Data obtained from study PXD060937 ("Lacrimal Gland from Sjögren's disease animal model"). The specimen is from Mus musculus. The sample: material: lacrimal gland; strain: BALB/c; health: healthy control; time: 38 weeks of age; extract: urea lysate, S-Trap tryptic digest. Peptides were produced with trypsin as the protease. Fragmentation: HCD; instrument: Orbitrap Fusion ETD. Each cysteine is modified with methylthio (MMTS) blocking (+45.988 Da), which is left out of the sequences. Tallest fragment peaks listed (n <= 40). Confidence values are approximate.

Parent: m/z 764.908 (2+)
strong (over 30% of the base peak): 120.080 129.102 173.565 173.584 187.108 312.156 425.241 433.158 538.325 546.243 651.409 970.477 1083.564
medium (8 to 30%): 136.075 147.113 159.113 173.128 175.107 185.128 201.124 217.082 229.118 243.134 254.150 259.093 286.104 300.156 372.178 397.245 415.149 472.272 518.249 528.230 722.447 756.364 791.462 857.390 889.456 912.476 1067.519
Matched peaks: 175.107 y2, 433.158 b4, 546.243 b5, 857.390 b8, 970.477 b9, 1083.564 b10, 286.104 b3-H2O, 415.149 b4-H2O, 528.230 b5-H2O, 518.249 a5, 312.156 PVD internal, 372.178 EEL internal, 425.241 LPVD internal, 538.325 PVDII internal, 651.409 PVDIIL internal
Proposed peptide: SSEELPVDIILASVG
ID confidence: 0.90
Bond coverage: 6 of 14 | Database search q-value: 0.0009 | Species: Mus musculus | Measured neutral mass: 1527.801 Da | Order taken from the database: S1-E4, P6-D8, L11-S13, V14-G15